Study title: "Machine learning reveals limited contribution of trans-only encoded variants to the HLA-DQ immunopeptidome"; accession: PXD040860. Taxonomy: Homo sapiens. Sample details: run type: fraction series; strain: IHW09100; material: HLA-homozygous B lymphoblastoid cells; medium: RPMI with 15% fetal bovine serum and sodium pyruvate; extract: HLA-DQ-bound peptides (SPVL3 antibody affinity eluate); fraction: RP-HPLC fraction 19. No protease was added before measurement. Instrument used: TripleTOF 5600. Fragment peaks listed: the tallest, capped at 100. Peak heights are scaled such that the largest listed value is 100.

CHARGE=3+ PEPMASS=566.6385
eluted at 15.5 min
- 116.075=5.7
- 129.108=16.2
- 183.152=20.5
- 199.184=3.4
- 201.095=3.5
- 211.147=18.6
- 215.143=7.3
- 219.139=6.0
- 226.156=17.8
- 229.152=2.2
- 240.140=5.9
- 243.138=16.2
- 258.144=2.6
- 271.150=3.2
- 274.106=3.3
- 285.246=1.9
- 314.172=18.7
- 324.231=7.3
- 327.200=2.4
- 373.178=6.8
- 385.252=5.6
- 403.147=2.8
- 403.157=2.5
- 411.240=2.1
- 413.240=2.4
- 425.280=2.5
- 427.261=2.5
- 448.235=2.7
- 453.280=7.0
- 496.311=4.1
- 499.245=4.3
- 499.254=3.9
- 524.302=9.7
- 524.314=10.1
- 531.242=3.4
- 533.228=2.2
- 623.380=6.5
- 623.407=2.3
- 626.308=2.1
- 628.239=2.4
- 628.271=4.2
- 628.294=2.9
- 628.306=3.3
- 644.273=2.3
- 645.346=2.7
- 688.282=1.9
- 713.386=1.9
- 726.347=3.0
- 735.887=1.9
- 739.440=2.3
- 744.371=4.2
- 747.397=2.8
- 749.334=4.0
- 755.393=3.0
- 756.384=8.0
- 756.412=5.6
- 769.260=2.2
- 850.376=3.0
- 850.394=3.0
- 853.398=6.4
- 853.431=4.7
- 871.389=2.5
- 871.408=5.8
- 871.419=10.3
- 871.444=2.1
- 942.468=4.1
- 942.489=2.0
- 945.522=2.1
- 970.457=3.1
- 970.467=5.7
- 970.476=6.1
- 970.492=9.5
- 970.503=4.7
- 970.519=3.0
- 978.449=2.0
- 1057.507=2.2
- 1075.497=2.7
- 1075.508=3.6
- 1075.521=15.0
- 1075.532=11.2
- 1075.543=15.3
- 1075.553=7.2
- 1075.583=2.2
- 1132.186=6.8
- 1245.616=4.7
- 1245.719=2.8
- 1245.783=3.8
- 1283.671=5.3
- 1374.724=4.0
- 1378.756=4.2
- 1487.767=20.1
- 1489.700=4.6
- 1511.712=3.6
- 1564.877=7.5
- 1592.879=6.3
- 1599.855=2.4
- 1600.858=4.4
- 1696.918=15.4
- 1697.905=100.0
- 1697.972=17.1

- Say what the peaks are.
  precursor at 1697.905; a2 at 183.152; y14 at 1487.767; LEA internal at 314.172; b2 at 211.147; y10 at 1075.532; b5 at 524.302; a15 at 1564.877; b3 at 324.231; b4 at 453.280; DEK internal at 373.178; b6 at 623.380; b15 at 1592.879; y12 at 1245.616; y15 at 1600.858; y14 2+ at 744.371; b13 at 1378.756; a5 at 496.311; y7 at 749.334; y13 at 1374.724; PKTGD internal at 499.254; TGD internal at 274.106; y8 at 850.376; PKTGDE internal at 628.294; TGDE internal at 403.147; b14 2+ at 747.397; y4 at 448.235; LLEA internal at 427.261; a4 at 425.280; LEAV internal at 413.240; PKT internal at 327.200; y10-H2O at 1057.507; y9 at 978.449; y14-NH3 2+ at 735.887

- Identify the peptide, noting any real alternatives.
  PLLEAVPKTGDEKDVS
Probability correct: 99%
Not ruled out: nothing close